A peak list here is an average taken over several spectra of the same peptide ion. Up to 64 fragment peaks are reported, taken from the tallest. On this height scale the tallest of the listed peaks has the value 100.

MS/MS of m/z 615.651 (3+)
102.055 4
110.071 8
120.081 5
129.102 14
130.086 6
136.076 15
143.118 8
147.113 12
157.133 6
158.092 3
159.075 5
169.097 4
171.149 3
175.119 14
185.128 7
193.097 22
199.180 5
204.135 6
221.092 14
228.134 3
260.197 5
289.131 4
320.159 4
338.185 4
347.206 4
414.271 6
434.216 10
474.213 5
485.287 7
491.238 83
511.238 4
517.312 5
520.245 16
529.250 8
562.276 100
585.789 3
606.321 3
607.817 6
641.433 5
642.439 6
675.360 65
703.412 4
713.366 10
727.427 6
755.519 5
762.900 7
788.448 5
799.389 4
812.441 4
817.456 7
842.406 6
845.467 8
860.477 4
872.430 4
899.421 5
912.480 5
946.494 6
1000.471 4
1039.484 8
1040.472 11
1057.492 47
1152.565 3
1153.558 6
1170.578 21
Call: GYVVTNN[+0.9840]HVVDN[+0.9840]ATVIK
Reliability: moderate
Competing matches: GYVVTN[+0.9840]NHVVDN[+0.9840]ATVIK (very low)
Species: Escherichia coli
Annotated peaks for the leading candidate: 193.097 a2, 136.076 immonium Y, 129.102 y1-H2O, 221.092 b2, 147.113 y1, 110.071 immonium H, 130.086 y1-NH3, 260.197 y2, 320.159 b3, 860.477 y8, 606.321 y11^2

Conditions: Derived from Escherichia coli. The method of fragmentation was HCD.